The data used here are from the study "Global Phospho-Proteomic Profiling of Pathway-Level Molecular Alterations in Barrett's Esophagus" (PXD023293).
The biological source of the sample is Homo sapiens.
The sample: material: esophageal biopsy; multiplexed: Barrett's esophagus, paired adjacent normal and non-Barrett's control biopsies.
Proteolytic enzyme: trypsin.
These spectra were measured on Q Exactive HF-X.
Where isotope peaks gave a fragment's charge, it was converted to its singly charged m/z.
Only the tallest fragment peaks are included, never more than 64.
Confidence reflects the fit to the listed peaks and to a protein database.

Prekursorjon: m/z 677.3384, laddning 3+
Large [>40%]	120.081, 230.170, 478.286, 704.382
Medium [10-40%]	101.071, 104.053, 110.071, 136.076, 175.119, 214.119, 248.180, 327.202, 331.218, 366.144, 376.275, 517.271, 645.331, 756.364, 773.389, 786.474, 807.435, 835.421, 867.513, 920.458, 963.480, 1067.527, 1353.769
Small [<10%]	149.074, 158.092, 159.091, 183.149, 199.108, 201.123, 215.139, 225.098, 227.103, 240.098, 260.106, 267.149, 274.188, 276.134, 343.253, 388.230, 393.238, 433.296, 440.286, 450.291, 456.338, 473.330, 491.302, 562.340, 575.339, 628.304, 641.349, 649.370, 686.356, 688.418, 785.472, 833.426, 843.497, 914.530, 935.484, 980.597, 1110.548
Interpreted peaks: 101.071 Imm-Q, 104.053 Imm-M, 120.081 Imm-F, 158.092 y1-NH3, 175.119 y1, 199.108 int(PE-CO), 214.119 int(NV), 227.103 int(PE), 230.170 tag ion, 260.106 int(MQ), 274.188 y2, 276.134 int(QF), 331.218 b1, 388.230 y3, 450.291 a2, 478.286 b2, 517.271 y4, 575.339 b3, 628.304 y5-NH3, 645.331 y5, 704.382 b4, 756.364 y6-NH3, 773.389 y6, 835.421 b5, 920.458 y7, 935.484 a6, 963.480 b6, 1067.527 y8, 1110.548 b7
Candidate: [+229.1629]-TFPEMQFFQQENVR
Confidence: 0.99
PTMs: a TMT 6/10/11-plex tag on the N-terminus | Theoretical neutral mass: 2028.9930 Da | Matched intensity: 67% | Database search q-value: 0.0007 | From protein: TBC1 domain family member 5 (TBC1D5, Q92609)